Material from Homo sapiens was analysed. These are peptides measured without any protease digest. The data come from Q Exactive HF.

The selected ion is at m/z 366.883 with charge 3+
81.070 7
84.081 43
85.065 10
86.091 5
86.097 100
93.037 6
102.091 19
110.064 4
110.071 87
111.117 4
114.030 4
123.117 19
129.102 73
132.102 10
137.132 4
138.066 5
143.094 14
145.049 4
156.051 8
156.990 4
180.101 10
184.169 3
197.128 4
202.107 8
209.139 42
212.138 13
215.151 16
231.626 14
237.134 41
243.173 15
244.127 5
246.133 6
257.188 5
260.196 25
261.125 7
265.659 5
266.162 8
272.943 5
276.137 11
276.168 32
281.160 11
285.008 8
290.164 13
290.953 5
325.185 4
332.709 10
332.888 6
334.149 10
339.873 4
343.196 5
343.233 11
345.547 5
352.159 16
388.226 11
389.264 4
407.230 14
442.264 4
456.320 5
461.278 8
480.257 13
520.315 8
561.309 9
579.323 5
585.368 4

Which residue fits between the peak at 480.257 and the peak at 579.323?
The distance between the peaks is 99.066, which fits the residue mass of valine (V), 99.068.

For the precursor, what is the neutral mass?
Using (m/z − 1.00728) × 3, the mass is 1097.627 Da.

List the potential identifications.
HVDKVIM(ox)KL, probability 0.99

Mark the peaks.
m/z 86.097: imm L/I
m/z 110.071: imm H
m/z 84.081: imm K-17
m/z 209.139: a2
m/z 237.134: b2
m/z 260.196: y2
m/z 352.159: b3
m/z 243.173: y2-17
m/z 407.230: y3
m/z 231.626: b4-18^2
m/z 480.257: b4
m/z 290.164: b5^2
m/z 343.233: y3-64
m/z 276.137: int M(ox)K
m/z 281.160: b5-18^2
m/z 334.149: b3-18
m/z 132.102: y1
m/z 561.309: b5-18
m/z 520.315: y4
m/z 261.125: int IM(ox)
m/z 456.320: y4-64
m/z 345.547: parent-64^3
m/z 244.127: int DK
m/z 579.323: b5
m/z 343.196: int VDK
m/z 110.064: b2-18^2
m/z 442.264: int VDKV

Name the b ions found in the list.
b2, b3, b4 and b5.

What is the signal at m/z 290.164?
It is b5^2 at m/z 290.164: the first 5 residues (HVDKV), charge 2+.

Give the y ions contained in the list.
y1, y2, y3 and y4.